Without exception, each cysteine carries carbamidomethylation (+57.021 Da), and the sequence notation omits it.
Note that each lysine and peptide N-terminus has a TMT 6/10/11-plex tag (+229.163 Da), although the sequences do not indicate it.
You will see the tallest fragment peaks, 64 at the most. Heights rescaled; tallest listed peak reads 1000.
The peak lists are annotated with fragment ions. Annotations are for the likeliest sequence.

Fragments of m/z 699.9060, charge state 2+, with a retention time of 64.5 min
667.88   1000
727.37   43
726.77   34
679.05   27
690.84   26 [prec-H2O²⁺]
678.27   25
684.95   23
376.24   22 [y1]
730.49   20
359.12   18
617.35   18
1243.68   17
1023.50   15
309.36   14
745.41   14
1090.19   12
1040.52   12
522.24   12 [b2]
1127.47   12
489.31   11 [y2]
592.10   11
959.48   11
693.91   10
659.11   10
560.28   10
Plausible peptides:
1) EYM(+15.99)GLAIK	0.90
Formula: C58[13C]8H109N11[15N]2O17S | Error: -1.4 ppm | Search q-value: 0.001 | From protein: Laminin subunit alpha-4 (LAMA4, Q16363) | Residues: 893-900 | Taxon: Homo sapiens | Precursor neutral mass: 1397.797 Da | Order not shown by the fragments: E1-Y2, M3-A6

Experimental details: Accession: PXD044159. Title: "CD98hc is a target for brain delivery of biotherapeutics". Source organism: Homo sapiens. Cleavage enzyme: trypsin. Instrument = Orbitrap Fusion; fragmentation = CID. Fragments were measured at unit resolution, so match them within 0.5 m/z.